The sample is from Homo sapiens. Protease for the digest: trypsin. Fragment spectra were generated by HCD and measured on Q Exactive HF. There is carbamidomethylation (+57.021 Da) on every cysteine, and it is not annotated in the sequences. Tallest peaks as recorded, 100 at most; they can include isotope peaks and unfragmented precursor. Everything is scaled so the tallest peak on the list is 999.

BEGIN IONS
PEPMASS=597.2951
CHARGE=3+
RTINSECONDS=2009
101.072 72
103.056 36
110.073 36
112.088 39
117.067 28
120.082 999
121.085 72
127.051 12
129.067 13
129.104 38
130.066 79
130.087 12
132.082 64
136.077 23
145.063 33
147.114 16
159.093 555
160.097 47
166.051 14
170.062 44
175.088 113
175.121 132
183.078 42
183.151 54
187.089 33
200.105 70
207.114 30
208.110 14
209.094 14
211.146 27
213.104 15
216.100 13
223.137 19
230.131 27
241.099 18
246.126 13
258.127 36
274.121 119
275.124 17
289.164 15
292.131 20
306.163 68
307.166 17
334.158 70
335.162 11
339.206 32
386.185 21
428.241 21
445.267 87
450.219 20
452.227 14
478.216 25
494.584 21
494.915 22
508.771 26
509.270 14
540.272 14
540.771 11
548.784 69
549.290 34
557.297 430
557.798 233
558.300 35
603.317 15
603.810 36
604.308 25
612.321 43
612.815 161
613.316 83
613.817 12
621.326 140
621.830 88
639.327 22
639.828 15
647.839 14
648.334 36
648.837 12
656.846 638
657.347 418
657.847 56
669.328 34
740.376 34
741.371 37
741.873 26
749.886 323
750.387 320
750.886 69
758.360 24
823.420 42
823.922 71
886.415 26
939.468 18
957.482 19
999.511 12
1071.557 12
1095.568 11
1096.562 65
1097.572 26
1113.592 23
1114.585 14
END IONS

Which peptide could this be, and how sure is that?
GSFWAQPLQNTDNRR (confidence 99%)

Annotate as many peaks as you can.
  175.121 y1 +R
  445.267 y3 +NR
  223.137 y3(2+)
  452.227 y7(2+)
  508.771 y8(2+) +L
  1113.592 y9 +P
  557.297 y9(2+)
  621.326 y10(2+) +Q
  656.846 y11(2+) +A
  749.886 y12(2+) +W
  823.420 y13(2+) +F
  145.063 b2 +GS
  292.131 b3 +F
  478.216 b4 +W
  428.241 y3-17
  758.360 y6-17
  886.415 y7-17
  999.511 y8-17
  1095.568 y9-18
  1096.562 y9-17
  548.784 y9-17(2+)
  612.321 y10-18(2+)
  612.815 y10-17(2+)
  647.839 y11-18(2+)
  648.334 y11-17(2+)
  741.371 y12-17(2+)
  127.051 b2-18
  274.121 b3-18
  117.067 a2
  450.219 a4
  183.151 int(PL-28)
  200.105 int(AQ)
  211.146 int(PL)
  216.100 int(NT)
  230.131 int(WA-28)
  258.127 int(WA)
  306.163 int(FW-28)
  334.158 int(FW)
  339.206 int(QPL)
  386.185 int(WAQ)
  669.328 int(PLQNTD)
  101.072 immonium Q
  112.088 immonium R-17
  120.082 immonium F
  159.093 immonium W
  121.085 immonium F M+1
  160.097 immonium W M+1
  275.124 b3-18 M+1
  307.166 int(FW-28) M+1
  335.162 int(FW) M+1
  509.270 y8(2+) M+1
  549.290 y9-17(2+) M+1
  557.798 y9(2+) M+1
  558.300 y9(2+) M+2
  613.316 y10-17(2+) M+1
  613.817 y10-17(2+) M+2
  621.830 y10(2+) M+1
  648.837 y11-17(2+) M+1
  657.347 y11(2+) M+1
  657.847 y11(2+) M+2
  741.873 y12-17(2+) M+1
  750.387 y12(2+) M+1
  750.886 y12(2+) M+2
  823.922 y13(2+) M+1
  1097.572 y9-17 M+1
  1114.585 y9 M+1

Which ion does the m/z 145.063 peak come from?
Ion: b2. m/z: 145.063. Corresponds to the first 2 residues (GS), charge 1+.

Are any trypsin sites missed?
The sequence shows 1: after R14.